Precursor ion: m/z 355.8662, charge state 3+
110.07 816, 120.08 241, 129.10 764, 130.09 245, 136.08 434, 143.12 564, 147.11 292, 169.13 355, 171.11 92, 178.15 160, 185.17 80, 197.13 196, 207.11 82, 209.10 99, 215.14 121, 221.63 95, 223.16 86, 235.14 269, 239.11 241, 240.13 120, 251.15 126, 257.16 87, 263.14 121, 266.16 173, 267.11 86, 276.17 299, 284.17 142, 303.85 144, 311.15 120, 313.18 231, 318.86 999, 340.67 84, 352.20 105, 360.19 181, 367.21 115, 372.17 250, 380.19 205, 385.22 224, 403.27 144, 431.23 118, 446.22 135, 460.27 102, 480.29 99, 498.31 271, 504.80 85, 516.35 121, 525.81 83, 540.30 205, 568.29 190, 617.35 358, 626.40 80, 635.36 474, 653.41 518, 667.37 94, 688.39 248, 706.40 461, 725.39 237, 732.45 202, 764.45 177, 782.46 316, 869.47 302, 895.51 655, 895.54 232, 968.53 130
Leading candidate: PVYAHITHK
Est. probability: 0.99
Modifications: none
Explained intensity: 47%
Bond coverage: 8 of 8
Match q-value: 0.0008
Organism: Homo sapiens
Observed mass: 1064.577 Da
Order not shown by the fragments: none
Fragment assignments:
110.07,imm(H)
129.10,y1-H2O+
635.36,y5+
706.40,y6+
136.08,imm(Y)
617.35,y5-H2O+
169.13,a2+
869.47,y7+
147.11,y1+
498.31,y4+
372.17,internal-YAH
688.39,y6-H2O+
130.09,y1-NH3+
385.22,y3+
540.30,a5+
197.13,b2+
568.29,b5+
360.19,b3+
266.16,y2-H2O+
284.17,y2+
968.53,y8+
431.23,b4+
367.21,y3-H2O+
352.20,internal-HIT
480.29,y4-H2O+

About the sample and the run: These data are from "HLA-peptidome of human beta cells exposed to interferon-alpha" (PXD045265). Sample source (organism): Homo sapiens. The peptides were not produced by a protease digestion step. The instrument used was Q Exactive HF.